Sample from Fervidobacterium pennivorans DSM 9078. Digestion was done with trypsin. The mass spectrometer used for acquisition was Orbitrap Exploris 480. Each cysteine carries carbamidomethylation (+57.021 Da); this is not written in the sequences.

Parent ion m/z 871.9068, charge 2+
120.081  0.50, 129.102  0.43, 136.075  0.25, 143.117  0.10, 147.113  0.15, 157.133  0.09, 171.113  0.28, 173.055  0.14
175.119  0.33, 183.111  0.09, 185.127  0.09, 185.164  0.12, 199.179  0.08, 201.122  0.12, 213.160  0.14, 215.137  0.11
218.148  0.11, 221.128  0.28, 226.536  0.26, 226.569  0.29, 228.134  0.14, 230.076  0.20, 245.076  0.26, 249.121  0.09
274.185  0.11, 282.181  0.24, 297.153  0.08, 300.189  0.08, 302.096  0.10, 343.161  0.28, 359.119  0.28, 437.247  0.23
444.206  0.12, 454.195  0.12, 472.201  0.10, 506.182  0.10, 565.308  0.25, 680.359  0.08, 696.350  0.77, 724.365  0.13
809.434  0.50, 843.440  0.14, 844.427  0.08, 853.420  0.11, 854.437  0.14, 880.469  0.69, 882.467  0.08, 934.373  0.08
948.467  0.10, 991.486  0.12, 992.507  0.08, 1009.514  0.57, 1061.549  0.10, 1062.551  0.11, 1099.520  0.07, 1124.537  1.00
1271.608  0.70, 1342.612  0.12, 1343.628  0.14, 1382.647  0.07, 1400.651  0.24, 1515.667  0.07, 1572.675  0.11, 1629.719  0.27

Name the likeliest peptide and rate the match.
IGGDEFDEAIMQYVR
Confidence in the match: 0.99

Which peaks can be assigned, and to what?
  120.081 imm(F)
  136.075 imm(Y)
  143.117 a2
  157.133 internal-AI-CO
  171.113 b2
  173.055 internal-GD
  175.119 y1
  185.127 internal-AI
  228.134 b3
  230.076 internal-GGD
  245.076 internal-DE
  274.185 y2
  302.096 internal-GDE
  343.161 b4
  359.119 internal-GGDE
  437.247 y3
  444.206 a5
  454.195 b5-H2O
  472.201 b5
  565.308 y4
  696.350 y5
  809.434 y6
  880.469 y7
  934.373 b9
  1009.514 y8
  1124.537 y9
  1271.608 y10
  1382.647 y11-H2O
  1400.651 y11
  1515.667 y12
  1629.719 y14

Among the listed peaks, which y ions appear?
y1, y2, y3, y4, y5, y6, y7, y8, y9, y10, y11, y12 and y14.

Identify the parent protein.
Cell shape-determining protein MreB (mreB, H9U9P1), residues 178 to 192.

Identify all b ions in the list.
b2, b3, b4, b5 and b9.

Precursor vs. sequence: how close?
Error +0.5 ppm vs. calculated m/z 871.9063.